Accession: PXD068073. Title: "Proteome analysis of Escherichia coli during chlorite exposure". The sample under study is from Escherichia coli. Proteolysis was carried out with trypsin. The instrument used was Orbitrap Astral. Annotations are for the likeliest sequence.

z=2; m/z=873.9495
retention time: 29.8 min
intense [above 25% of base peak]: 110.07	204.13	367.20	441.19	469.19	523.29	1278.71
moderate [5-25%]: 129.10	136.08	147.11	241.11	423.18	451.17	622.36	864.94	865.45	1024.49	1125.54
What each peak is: {"147.11": "y1 +K", "204.13": "y2 +G", "367.20": "y3 +Y", "523.29": "y5 +GV", "622.36": "y6 +V", "1278.71": "y12", "469.19": "b4", "1024.49": "b9", "1125.54": "b10 +T", "129.10": "y1-H2O", "451.17": "b4-H2O", "441.19": "a4", "864.94": "precursor-H2O²⁺", "110.07": "H immonium", "136.08": "Y immonium", "865.45": "precursor-H2O²⁺ 13C"}
Candidate: EAMHPLTLMTVGVYGK (90%)
Modified residues: none
Chemical formula: C78H127N19O22S2
Theoretical neutral mass: 1745.8844 Da
Precursor mass error: -0.0 ppm
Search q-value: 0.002
Organism: Escherichia coli
Measured neutral mass: 1745.884 Da
Specificity: one end was not made by the enzyme